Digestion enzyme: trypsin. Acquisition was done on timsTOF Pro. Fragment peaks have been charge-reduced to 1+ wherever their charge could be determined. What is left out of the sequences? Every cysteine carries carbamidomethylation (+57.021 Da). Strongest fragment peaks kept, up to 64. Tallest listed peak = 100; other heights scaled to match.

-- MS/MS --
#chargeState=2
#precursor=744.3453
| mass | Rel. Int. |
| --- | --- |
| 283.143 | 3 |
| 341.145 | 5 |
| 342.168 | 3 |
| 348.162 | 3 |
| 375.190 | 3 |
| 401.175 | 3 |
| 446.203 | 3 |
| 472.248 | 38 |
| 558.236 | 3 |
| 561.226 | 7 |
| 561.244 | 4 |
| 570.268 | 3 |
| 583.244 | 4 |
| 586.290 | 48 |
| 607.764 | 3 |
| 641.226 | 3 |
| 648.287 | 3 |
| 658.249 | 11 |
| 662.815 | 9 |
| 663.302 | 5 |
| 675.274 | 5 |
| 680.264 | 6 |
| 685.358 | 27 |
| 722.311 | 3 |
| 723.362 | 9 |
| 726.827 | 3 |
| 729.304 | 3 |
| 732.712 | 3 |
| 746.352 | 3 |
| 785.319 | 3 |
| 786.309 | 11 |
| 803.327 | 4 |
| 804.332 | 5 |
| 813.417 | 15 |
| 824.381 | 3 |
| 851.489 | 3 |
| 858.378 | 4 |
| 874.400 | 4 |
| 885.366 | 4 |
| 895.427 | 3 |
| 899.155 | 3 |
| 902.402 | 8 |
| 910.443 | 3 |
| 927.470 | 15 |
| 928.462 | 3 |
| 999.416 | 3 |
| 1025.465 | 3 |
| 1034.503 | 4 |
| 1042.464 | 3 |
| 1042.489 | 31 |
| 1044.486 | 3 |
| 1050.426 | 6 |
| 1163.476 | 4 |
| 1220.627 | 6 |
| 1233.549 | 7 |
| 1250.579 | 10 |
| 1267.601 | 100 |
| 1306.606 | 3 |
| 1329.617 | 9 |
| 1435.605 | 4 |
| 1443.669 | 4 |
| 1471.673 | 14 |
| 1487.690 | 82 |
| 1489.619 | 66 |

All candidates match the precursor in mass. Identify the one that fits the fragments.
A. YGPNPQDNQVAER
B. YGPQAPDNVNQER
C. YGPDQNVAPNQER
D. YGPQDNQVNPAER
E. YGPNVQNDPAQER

Option D.

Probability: 99%
Ion assignments: 341.145 int(PQD); 446.203 b4; 472.248 y4; 561.226 b5; 583.244 int(PQDNQ); 586.290 y5; 658.249 b6-NH3; 662.815 y12^2+; 675.274 b6; 685.358 y6; 785.319 b7-H2O; 786.309 b7-NH3; 803.327 b7; 813.417 y7; 874.400 a8; 885.366 b8-NH3; 902.402 b8; 910.443 y8-NH3; 927.470 y8; 999.416 b9-NH3; 1025.465 y9-NH3; 1042.489 y9; 1250.579 y11-NH3; 1267.601 y11; 1306.606 y12-H2O; 1487.690 parent